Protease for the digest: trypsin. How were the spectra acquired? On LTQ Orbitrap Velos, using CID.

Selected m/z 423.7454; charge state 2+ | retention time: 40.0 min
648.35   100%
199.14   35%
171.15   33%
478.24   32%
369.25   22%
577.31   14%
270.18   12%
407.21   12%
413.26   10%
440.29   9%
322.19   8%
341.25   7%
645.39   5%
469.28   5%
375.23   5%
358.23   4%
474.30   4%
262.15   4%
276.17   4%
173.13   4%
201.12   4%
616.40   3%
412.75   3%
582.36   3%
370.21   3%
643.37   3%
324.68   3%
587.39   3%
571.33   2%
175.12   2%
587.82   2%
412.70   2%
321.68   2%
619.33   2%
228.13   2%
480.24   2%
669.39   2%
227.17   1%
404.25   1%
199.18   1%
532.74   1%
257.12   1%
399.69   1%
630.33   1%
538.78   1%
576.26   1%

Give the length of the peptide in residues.
Peptide length = 8 residues.

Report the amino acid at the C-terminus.
Arginine (R)

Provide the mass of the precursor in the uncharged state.
It is 845.476 Da, since (m/z − 1.00728) × 2 gives that value.

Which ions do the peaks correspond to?
y6 = 648.35, b2 = 199.14, a2 = 171.15, y4 = 478.24, b4 = 369.25, y5 = 577.31, b3 = 270.18, y3 = 407.21, b5 = 440.29, a4 = 341.25, y2 = 276.17, y6 2+ = 324.68, b6 = 571.33, y1 = 175.12, y6-H2O = 630.33

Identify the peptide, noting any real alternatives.
VVAVAMTR
Confidence: near certain, 99%

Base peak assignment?
mz=648.35; ion=y6; description=the last 6 residues (AVAMTR), charge 1+

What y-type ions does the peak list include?
y1, y2, y3, y4, y5 and y6.